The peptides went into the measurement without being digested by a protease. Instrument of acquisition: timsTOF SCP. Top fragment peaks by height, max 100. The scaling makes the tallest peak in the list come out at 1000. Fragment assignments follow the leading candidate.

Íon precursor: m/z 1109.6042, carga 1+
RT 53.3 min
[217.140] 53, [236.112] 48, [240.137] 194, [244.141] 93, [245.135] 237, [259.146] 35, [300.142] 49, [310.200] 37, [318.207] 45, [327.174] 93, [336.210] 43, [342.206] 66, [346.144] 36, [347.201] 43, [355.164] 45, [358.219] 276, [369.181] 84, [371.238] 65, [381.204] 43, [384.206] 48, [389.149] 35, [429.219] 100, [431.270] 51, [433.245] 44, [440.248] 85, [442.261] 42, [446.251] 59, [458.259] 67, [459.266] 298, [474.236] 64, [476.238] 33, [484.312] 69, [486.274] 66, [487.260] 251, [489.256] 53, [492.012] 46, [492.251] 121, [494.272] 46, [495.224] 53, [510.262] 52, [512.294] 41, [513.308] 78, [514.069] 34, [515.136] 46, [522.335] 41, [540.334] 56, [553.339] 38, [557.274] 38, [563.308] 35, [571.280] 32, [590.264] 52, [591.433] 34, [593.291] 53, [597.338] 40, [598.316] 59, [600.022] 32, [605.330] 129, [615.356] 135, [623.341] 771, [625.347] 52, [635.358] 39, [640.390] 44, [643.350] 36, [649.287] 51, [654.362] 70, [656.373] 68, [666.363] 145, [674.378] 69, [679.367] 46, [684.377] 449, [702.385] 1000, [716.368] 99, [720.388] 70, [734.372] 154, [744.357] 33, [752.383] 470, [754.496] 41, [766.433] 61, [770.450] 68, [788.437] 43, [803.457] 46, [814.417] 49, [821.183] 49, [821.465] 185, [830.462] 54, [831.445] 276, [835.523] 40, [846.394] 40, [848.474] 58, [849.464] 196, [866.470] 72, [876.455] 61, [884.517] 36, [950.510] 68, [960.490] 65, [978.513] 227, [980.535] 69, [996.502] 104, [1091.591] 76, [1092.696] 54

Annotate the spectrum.
y5+ 623.341 | y6+ +E 752.383 | b2+ +ML 245.135 | b3+ +L 358.219 | b4+ +E 487.260 | b5+ +K 615.356 | b6+ +S 702.385 | b7+ +F 849.464 | b8+ +E 978.513 | y5-H2O+ 605.330 | y6-H2O+ 734.372 | b5-H2O+ 597.338 | b5-NH3+ 598.316 | b6-H2O+ 684.377 | b7-H2O+ 831.445 | b8-H2O+ 960.490 | a2+ 217.140 | a4+ 459.266 | a7+ 821.465 | a8+ 950.510 | precursor-H2O+ 1091.591 | int(LEKS) 458.259 | int(LLEK) 484.312 | int(EKSF) 492.251

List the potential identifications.
MLLEKSFEL [0.99]

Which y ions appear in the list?
y5 and y6.

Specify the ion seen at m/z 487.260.
Peak m/z 487.260 -> b4+: the first 4 residues (MLLE), charge 1+.

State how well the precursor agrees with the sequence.
By calculation the m/z is 1109.5911, which means an error of +11.8 ppm.